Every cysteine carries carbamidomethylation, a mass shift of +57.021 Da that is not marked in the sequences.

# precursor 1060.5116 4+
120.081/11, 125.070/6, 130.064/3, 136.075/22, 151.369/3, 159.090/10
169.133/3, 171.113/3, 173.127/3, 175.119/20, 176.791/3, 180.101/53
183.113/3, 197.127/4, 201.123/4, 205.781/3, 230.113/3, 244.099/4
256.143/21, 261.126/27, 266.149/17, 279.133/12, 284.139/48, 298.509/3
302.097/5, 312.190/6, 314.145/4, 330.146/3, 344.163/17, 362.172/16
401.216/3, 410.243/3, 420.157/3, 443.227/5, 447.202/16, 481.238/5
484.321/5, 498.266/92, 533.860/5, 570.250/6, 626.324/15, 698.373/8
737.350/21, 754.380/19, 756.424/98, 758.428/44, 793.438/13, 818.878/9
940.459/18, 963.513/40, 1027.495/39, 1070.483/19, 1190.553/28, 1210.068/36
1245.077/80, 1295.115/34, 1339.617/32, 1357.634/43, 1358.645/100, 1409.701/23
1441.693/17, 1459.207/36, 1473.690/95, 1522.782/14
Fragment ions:
mz,ion
175.119,y1 +R
401.216,y3 +PE
498.266,y4 +P
626.324,y5 +Q
754.380,y6 +Q
940.459,y7 +W
1027.495,y8 +S
1190.553,y9 +Y
1473.690,y11 +PW
737.350,y11^2+
818.878,y12^2+ +Y
1210.068,y19^2+
1441.693,y24^2+
302.097,b3 +DAD
1070.483,b11
1357.634,b14 +SVT
481.238,y4-NH3
570.250,b12-H2O^2+
1339.617,b14-H2O
171.113,int(AV)
173.127,int(TV-CO)
183.113,int(TV-H2O)
201.123,int(TV)
256.143,int(PW-CO)
266.149,int(PPA)
284.139,int(PW)
312.190,int(PTL)
447.202,int(PWY)
120.081,F immonium
136.075,Y immonium
159.090,W immonium
Best candidate: DADFGTVHGAVSVTPPAPTLLSGEPWYPWYSWQQPPER
Assignment confidence: 0.90
Modified residues: none
Elemental formula: C198H276N48O57
Monoisotopic mass: 4238.0174 Da
Precursor mass error: -0.0 ppm
Cleavages seen: 14 of 37
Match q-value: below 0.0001
Protein: Small ribosomal subunit protein mS40 (Mrps18b, Q99N84)
Organism: Mus musculus
Observed mass: 4238.017 Da

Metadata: The analysed material came from Mus musculus. Sample conditions: material: neural stem cell line from fetal forebrain. Digested with trypsin. Which instrument? Q Exactive.